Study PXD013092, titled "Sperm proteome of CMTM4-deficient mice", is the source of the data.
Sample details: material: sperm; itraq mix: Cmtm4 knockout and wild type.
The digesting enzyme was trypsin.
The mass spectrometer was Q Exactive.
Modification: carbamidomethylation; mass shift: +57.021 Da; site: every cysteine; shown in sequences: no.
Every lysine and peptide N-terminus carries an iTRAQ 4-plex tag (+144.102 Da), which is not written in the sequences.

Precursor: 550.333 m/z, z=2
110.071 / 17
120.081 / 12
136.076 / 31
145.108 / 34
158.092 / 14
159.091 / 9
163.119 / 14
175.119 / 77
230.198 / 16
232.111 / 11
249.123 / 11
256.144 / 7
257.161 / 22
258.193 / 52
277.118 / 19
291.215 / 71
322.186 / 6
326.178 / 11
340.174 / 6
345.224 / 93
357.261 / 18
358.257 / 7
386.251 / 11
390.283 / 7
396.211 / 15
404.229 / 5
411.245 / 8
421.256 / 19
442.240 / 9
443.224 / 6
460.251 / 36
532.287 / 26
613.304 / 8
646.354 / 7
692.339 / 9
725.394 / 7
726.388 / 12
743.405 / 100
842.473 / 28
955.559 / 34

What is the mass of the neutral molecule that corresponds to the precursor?
It comes to 1098.651 Da, via (m/z − 1.00728) × 2.

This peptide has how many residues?
9 amino acid residues.

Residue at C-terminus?
Arginine, i.e. R.

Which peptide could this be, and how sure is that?
LVPSVN(+0.98)GIR 0.99

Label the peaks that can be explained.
{"145.108": "intact tag", "158.092": "y1-NH3", "175.119": "y1", "230.198": "a1", "258.193": "b1", "345.224": "y3", "357.261": "b2", "442.240": "y4-H2O", "443.224": "y4-NH3", "460.251": "y4", "646.354": "y6", "725.394": "y7-H2O", "743.405": "y7", "842.473": "y8"}

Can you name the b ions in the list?
b1 and b2.

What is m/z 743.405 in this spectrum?
The ion observed at m/z 743.405 is y7. It represents the last 7 residues (PSVNGIR), charge 1+.

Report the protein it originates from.
C-1-tetrahydrofolate synthase, cytoplasmic (Mthfd1, Q922D8), residues 479 to 487.

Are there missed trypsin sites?
None present.